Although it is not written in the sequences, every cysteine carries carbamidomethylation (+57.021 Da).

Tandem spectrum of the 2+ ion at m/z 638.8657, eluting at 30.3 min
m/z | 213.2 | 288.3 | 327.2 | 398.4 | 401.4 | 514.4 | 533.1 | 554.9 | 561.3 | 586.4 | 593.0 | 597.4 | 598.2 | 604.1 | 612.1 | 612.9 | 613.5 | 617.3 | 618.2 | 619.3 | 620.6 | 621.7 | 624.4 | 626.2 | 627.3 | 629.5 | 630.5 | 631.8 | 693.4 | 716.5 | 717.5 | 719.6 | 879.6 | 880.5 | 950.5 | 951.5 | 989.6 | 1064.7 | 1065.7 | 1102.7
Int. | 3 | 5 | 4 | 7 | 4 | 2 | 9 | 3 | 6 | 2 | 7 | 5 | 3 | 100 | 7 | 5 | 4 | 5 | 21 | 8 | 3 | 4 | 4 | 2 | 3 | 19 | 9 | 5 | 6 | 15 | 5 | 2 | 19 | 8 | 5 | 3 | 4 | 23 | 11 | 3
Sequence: IVNAYSDLILR 0.99
Modifications: none
Chemical formula: C58H97N15O17
Calculated monoisotopic mass: 1275.7187 Da
Matched intensity: 45%
Backbone bonds with an ion: 9 of 10
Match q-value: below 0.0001
Residues the ladder does not order: I1-V2
Fragment ions:
| m/z | ion |
|---|---|
| 288.3 | y2 |
| 401.4 | y3 |
| 514.4 | y4 |
| 629.5 | y5 |
| 716.5 | y6 |
| 879.6 | y7 |
| 950.5 | y8 |
| 1064.7 | y9 |
| 533.1 | y9++ |
| 213.2 | b2 |
| 327.2 | b3 |
| 398.4 | b4 |
| 561.3 | b5 |
| 989.6 | b9 |
| 1102.7 | b10 |
| 630.5 | y5 M+1 |
| 717.5 | y6 M+1 |
| 880.5 | y7 M+1 |
| 951.5 | y8 M+1 |
| 1065.7 | y9 M+1 |

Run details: The origin of the sample is Eubacterium limosum. Conditions of this sample: strain: ATCC 8486; material: cells; medium: defined medium with 50 mM proline betaine; treatment: growth substrate proline betaine. The protease used was trypsin. Spectra from Orbitrap Fusion. Fragments were measured at unit resolution, so match them within 0.5 m/z.